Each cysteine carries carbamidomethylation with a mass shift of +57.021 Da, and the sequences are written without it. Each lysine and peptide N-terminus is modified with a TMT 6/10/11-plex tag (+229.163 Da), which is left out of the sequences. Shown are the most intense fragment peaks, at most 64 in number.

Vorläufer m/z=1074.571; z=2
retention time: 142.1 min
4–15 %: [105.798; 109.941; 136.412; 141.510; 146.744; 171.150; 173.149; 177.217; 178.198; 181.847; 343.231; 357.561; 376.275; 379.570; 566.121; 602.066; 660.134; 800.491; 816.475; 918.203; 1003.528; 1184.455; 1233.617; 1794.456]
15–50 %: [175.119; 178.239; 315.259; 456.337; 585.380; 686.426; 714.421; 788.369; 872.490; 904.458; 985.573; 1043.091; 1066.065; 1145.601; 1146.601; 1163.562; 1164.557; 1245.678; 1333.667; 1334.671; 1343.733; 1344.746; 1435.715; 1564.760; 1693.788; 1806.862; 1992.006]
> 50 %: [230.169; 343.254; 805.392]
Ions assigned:
- y1, 175.12
- y8, 805.39
- y9, 904.46
- y10, 1003.53
- y11, 1163.56
- y13, 1333.67
- b1, 343.25
- b2, 456.34
- b3, 585.38
- b4, 714.42
- b6, 872.49
- b7, 985.57
- b8, 1145.60
- b10, 1343.73
- y8-NH3, 788.37
- a1, 315.26
- a4, 686.43
- intact tag, 230.17
- b8 13C, 1146.60
- y11 13C, 1164.56
- y13 13C, 1334.67
Best match: LLEETGICVVPGSGFGQR - very high, 99%
Mods: only the fixed ones | Molecular formula: C91[13C]4H155N24[15N]O29S | Bond coverage: 11 of 17 | From protein: alanine transaminase (GPT2, A0ABI7W8L2) | Position in protein: 627-644 | Protein's organism: Felis catus | Residues whose order the peaks leave open: P11-Q17

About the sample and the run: Species of origin: Felis catus. Experimental condition: material: kidney cortex. Proteins were cut into peptides with trypsin. Mass spectrometer: Orbitrap Fusion Lumos.